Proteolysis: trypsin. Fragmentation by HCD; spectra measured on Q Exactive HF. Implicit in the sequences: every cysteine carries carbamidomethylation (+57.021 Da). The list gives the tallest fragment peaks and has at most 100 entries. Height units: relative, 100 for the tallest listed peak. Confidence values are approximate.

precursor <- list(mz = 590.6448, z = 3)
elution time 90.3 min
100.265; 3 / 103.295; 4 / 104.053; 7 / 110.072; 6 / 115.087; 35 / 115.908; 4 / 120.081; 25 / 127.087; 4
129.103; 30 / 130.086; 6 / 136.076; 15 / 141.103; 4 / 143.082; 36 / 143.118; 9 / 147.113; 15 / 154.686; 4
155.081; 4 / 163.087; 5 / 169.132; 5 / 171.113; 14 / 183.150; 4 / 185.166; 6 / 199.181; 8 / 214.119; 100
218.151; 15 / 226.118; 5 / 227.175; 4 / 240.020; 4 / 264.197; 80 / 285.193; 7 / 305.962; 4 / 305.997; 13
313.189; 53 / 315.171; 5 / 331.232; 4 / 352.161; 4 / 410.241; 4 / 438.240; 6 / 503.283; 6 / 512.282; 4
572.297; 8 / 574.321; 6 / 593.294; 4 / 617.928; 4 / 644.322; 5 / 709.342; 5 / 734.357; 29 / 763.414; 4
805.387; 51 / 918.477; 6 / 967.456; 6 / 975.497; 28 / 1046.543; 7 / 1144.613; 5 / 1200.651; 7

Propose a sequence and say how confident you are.
(carb)-VAVIGSGPAGLACAGDLAK
Match probability: 85%

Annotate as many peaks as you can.
y1 = 147.113, y2 = 218.151, y3 = 331.232, y5 = 503.283, y6 = 574.321, y7 = 734.357, y8 = 805.387, y9 = 918.477, y10 = 975.497, y11 = 1046.543, y12++ = 572.297, y14++ = 644.322, b1 = 143.082, b2 = 214.119, b3 = 313.189, y1-H2O = 129.103, y1-NH3 = 130.086, a1 = 115.087, a3 = 285.193, internal GP-CO = 127.087, internal AV-CO = 143.118, internal GP = 155.081, internal AV = 171.113, internal GPA = 226.118, internal PAGLA = 410.241

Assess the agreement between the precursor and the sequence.
Calculation gives m/z 590.6453, hence an error of -0.9 ppm.

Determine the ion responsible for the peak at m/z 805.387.
m/z 805.387, ion y8, the last 8 residues (ACAGDLAK), charge 1+.

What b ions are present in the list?
b1, b2 and b3.